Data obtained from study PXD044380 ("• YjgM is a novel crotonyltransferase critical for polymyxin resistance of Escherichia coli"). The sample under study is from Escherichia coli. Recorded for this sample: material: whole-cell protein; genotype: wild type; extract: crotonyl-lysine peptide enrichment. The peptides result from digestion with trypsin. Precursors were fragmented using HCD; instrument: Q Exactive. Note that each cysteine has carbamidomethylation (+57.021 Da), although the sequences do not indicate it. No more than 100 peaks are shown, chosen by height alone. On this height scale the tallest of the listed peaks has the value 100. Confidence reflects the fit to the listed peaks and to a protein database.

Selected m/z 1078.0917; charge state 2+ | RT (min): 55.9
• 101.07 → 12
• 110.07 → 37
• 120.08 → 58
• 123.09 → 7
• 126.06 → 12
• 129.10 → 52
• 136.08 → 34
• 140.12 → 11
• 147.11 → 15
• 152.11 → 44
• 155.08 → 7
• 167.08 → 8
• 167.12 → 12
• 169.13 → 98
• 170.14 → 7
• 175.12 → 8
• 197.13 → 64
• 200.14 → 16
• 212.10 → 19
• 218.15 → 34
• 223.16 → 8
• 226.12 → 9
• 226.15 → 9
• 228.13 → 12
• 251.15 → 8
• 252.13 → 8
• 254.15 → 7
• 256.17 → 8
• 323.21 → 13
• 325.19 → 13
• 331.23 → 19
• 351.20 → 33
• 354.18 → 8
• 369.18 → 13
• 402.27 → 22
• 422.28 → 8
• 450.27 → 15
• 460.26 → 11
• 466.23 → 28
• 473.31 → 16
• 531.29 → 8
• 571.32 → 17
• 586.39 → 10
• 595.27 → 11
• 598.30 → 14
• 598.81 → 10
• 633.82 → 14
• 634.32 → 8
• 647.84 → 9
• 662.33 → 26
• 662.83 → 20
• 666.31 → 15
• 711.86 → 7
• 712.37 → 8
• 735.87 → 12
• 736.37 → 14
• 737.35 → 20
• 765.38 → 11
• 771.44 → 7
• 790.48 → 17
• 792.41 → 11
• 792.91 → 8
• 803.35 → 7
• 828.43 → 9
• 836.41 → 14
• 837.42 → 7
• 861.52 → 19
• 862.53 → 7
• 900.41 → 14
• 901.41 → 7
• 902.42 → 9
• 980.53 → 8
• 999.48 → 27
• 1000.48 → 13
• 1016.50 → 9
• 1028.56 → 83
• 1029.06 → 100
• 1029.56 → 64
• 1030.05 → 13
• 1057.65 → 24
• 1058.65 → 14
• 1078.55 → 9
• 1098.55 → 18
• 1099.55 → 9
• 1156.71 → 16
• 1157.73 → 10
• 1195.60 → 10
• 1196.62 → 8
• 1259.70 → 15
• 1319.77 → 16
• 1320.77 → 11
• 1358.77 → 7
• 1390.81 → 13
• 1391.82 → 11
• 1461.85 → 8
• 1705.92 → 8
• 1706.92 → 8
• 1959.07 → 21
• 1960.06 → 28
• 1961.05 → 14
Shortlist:
#1 VPPGVDEAAYVK(cr)AGFLAAIAK: 0.99
Molecular formula: C102H159N23O28
Calculated mass: 2154.1725 Da
Explained intensity: 69%
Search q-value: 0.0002
Observed mass: 2154.169 Da
Explained peaks:
y20++ iso1: 1029.06
a2: 169.13
y20++: 1028.56
b2: 197.13
y20++ iso2: 1029.56
F immonium: 120.08
y1-H2O: 129.10
y2: 218.15
Y immonium: 136.08
b4: 351.20
int PPGVD: 466.23
y19 iso1: 1960.06
b10: 999.48
y10: 1057.65
y4: 402.27
y19: 1959.07
y9: 861.52
y3: 331.23
b11: 1098.55
y8: 790.48
y2-H2O: 200.14
y5: 473.31
y11: 1156.71
y12: 1319.77
b5: 450.27
y1: 147.11
y19 iso2: 1961.05
y10 iso1: 1058.65
b9: 836.41
int PGVD: 369.18
b10 iso1: 1000.48
int K(cr)AG: 325.19
y13: 1390.81
a4: 323.21
y20++ iso3: 1030.05
y13 iso1: 1391.82
y12 iso1: 1320.77
b8: 765.38
int PPGVDE: 595.27
y6: 586.39
y11 iso1: 1157.73
b12++: 647.84
b11 iso1: 1099.55
b14++ iso1: 712.37
y16 iso1: 1706.92
y14: 1461.85
a5: 422.28
int LAA: 256.17
int PPG: 252.13
y16: 1705.92
int PG: 155.08
b14++: 711.86
a2 iso1: 170.14
int PGV: 254.15
b9 iso1: 837.42